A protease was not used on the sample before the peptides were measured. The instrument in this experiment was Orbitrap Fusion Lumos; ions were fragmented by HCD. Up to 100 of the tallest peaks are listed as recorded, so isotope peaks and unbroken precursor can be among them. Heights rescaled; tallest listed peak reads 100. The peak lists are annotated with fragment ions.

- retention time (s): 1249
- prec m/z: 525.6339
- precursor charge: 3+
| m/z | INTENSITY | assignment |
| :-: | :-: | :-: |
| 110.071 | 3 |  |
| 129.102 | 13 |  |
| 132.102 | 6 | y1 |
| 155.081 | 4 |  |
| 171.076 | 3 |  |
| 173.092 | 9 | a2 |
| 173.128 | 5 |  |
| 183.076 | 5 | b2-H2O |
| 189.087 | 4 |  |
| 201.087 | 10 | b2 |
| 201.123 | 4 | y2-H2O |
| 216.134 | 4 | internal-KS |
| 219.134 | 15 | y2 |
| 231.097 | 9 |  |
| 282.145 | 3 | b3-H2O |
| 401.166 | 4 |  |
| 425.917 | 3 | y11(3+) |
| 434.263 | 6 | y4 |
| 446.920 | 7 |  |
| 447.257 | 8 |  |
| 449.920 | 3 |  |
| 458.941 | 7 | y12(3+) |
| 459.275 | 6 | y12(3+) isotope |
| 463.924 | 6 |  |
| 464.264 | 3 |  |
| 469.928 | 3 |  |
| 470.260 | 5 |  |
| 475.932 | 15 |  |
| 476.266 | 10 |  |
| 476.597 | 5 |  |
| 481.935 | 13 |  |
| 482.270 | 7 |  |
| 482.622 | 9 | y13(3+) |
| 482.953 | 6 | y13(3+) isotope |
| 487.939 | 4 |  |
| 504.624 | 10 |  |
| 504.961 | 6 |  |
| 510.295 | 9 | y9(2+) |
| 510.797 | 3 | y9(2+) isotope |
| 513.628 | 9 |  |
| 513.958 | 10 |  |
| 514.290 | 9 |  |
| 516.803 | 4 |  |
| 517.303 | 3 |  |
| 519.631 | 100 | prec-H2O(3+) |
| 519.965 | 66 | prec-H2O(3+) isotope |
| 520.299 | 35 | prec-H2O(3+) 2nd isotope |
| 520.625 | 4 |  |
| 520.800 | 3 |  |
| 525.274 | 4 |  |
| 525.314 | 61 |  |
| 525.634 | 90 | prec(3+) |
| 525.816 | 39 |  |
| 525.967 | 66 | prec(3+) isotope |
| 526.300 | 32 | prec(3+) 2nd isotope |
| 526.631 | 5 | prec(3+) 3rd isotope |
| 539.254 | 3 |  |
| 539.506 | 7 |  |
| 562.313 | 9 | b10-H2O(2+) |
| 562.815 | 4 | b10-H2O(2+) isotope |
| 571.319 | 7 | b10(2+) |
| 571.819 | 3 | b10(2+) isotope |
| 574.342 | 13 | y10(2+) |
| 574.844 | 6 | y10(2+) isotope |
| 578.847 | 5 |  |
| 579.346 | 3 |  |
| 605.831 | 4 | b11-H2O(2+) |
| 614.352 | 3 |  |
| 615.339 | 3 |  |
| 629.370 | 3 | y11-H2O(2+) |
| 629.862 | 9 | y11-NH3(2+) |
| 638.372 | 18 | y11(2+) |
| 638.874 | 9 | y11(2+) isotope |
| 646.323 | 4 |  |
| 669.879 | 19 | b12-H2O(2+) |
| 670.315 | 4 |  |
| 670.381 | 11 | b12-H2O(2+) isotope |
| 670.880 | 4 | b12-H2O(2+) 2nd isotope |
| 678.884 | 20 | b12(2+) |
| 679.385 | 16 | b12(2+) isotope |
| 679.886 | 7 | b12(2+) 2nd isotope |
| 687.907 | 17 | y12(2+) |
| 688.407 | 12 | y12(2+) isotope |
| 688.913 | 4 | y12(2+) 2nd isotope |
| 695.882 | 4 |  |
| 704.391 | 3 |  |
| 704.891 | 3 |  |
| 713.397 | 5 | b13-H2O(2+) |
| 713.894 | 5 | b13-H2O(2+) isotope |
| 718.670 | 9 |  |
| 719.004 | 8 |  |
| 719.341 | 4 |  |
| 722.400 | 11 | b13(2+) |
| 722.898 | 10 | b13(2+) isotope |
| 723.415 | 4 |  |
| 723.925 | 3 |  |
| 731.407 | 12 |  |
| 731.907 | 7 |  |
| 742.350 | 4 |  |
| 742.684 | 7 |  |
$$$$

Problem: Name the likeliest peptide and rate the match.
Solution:
  EAVQKSRKVDSKSL (high, 99%)